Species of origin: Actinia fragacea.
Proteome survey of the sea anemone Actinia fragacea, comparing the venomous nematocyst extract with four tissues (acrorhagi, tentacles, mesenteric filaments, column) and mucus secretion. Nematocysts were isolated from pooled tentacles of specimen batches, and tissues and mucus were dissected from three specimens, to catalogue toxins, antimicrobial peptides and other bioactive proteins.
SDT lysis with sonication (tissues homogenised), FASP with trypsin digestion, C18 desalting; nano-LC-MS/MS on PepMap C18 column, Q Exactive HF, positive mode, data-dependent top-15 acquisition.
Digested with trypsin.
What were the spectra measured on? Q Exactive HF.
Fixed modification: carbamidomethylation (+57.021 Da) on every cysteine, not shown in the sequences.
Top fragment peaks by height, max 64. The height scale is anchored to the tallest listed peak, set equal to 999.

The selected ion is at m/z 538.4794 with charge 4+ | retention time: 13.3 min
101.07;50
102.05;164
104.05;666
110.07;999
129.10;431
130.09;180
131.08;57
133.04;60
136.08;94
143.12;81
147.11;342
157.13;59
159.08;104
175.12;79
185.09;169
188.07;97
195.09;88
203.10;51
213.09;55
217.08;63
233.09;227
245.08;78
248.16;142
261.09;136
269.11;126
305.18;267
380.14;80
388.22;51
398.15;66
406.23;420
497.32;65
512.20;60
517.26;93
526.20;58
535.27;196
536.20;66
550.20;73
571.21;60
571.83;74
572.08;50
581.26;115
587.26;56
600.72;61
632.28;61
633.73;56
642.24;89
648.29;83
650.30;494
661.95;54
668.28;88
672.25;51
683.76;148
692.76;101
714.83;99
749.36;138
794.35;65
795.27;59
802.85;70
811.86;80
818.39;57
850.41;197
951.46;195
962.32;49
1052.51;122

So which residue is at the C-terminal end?
K = lysine.

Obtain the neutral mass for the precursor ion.
Taking the proton mass 1.00728 off the m/z and then multiplying by 4 gives 2149.888 Da.

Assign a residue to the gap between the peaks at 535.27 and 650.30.
The peaks are 115.03 apart, matching aspartate (D) with residue mass 115.03.

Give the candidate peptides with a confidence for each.
#1 MEMHGDSSSHTTTVDETGTK, 0.99

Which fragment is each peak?
y1 147.11
y2 248.16
y3 305.18
y4 406.23
y5 535.27
y6 650.30
y7 749.36
y8 850.41
y9 951.46
y10 1052.51
y16^2+ 811.86
y17^3+ 587.26
b2 261.09
b9 962.32
b10^2+ 550.20
b11^2+ 600.72
y1-18 129.10
y1-17 130.09
y4-18 388.22
y5-18 517.26
y6-18 632.28
y16-18^2+ 802.85
b12-18^2+ 642.24
b13-18^2+ 692.76
a2 233.09
internal TG-28 131.08
internal TG 159.08
internal TT-18 185.09
internal HG 195.09
internal TT 203.10
internal DE-28 217.08
internal DE 245.08
internal MH 269.11
internal EMH-18 380.14
internal EMH 398.15
E immonium 102.05
M immonium 104.05
H immonium 110.07

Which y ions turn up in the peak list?
y1, y2, y3, y4, y5, y6, y7, y8, y9, y10, y16 and y17.

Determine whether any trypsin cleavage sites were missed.
Missed sites: 0.